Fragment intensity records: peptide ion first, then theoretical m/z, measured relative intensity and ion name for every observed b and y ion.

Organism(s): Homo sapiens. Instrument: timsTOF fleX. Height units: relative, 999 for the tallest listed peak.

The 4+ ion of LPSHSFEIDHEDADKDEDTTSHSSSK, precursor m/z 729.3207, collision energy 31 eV
408.209 822 y4
513.748 812 b9++
545.268 884 y5
632.300 770 y6
646.799 916 b11++
704.312 770 b12++
754.329 999 y14++
798.378 593 b7
834.395 291 y8
949.422 572 y9
1026.489 635 b9

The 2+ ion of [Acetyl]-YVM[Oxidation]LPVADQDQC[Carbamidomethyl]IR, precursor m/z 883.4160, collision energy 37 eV
452.185 702 b3
565.269 961 b4
576.292 254 y4
662.322 437 b5
691.319 59 y5
761.390 410 b6
819.378 707 y6
832.427 362 b7
934.405 340 y7
947.454 319 b8
1005.442 464 y8
1104.510 281 y9
1190.540 221 b10
1201.563 999 y10
1314.647 302 y11

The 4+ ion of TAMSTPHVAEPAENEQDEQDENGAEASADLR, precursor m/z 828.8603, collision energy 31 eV
288.203 717 y2
316.672 823 y6++
403.230 488 y3
474.267 404 y4
492.212 290 b5
502.244 709 y10++
513.240 862 b10++
561.299 427 y5
597.285 999 b12++
632.336 458 y6
661.806 618 b13++
761.379 762 y7
783.349 801 b15++
810.343 602 y15++
825.392 526 b8
832.416 694 y8
847.378 785 b16++
874.372 854 y16++
889.437 450 y9
896.429 488 b9
904.891 656 b17++
938.893 557 y17++
969.413 717 b18++
995.915 389 y18++
1003.480 404 y10
1025.472 191 b10
1090.955 557 b20++
1132.523 534 y11
1144.481 831 y21++
1155.477 602 b21++
1193.562 473 b12
1212.498 587 b22++
1241.009 976 b23++
1247.550 359 y12
1276.528 366 b24++
1322.604 366 b13
1341.049 610 b25++
1375.608 343 y13
1420.083 389 b27++
1504.651 671 y14

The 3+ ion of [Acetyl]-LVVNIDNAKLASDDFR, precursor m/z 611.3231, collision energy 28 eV
322.187 178 y2
437.214 385 y3
505.287 218 b9++
552.241 200 y4
639.273 999 y5
710.310 736 y6
823.394 514 y7
1009.568 174 b9

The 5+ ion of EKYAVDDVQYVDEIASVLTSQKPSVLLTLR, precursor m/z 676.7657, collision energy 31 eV
258.145 558 b2
288.203 403 y2
389.251 414 y3
502.335 513 y4
513.837 701 y9++
524.751 662 b9++
577.866 579 y10++
591.314 392 b5
615.419 292 y5
621.382 61 y11++
655.817 386 b11++
671.906 596 y12++
706.341 375 b6
714.487 475 y6
728.448 574 y13++
777.852 883 b13++
777.983 364 y14++
801.519 375 y7
821.368 397 b7
821.499 999 y15++
834.394 386 b14++
857.017 491 y16++
898.572 668 y8
913.428 563 b16++
913.559 243 y17++
920.436 276 b8
978.080 364 y18++
1026.667 138 y9
1035.594 326 y19++
1048.495 132 b9
1085.128 292 y20++
1154.726 237 y10
1166.660 353 y21++
1211.558 270 b10
1241.758 436 y11
1333.663 265 b24++
1342.805 270 y12